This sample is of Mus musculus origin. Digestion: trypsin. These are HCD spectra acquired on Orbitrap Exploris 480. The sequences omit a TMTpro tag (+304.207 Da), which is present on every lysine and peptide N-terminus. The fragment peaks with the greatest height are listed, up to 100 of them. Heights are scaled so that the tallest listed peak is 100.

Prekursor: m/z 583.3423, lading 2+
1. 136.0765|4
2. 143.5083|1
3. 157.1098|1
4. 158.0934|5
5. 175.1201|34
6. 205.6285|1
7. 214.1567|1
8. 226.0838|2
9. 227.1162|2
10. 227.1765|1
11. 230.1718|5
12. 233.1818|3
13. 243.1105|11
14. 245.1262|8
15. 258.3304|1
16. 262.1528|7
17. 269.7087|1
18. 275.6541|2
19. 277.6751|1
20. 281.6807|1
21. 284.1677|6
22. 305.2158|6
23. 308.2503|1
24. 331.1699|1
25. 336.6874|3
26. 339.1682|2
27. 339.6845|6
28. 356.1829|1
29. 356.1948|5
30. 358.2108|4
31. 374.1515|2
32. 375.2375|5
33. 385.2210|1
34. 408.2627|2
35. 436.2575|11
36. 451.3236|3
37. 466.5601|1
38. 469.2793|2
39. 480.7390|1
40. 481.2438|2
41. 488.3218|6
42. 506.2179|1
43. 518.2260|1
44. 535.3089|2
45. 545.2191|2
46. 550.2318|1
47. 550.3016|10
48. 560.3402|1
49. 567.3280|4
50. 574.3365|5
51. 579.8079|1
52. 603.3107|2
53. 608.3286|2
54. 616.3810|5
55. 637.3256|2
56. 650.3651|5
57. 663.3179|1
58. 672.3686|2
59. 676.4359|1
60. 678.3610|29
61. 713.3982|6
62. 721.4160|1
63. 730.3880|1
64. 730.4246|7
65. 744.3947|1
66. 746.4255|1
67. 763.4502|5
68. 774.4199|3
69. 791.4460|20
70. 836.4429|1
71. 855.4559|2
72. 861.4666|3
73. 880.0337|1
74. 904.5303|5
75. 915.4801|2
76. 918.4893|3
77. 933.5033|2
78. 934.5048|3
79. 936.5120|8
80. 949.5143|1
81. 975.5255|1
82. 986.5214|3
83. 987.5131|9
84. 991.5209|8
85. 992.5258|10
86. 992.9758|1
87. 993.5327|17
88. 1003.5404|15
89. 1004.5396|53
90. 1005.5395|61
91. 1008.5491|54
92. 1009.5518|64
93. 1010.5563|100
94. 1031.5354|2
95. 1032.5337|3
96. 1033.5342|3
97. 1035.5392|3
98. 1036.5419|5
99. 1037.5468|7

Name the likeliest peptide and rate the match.
1. MNQLLSR [firm]

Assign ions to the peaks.
y1-H2O at 157.1098; y1-NH3 at 158.0934; y1 at 175.1201; y2-NH3 at 245.1262; y2 at 262.1528; cleaved tag at 305.2158; internal-NQL at 356.1948; y3-NH3 at 358.2108; y3 at 375.2375; a1 at 408.2627; b1 at 436.2575; internal-NQLL at 469.2793; y4 at 488.3218; b2 at 550.3016; precursor-H2O++ at 574.3365; y5 at 616.3810; a3 at 650.3651; b3 at 678.3610; y6-NH3 at 713.3982; y6 at 730.4246; a4 at 763.4502; b4-NH3 at 774.4199; b4 at 791.4460; b5 at 904.5303

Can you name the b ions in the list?
b1, b2, b3, b4 and b5.

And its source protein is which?
Synapsin-2 (Syn2, Q64332), residues 415 to 421.

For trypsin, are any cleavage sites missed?
None were missed.

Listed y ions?
y1, y2, y3, y4, y5 and y6.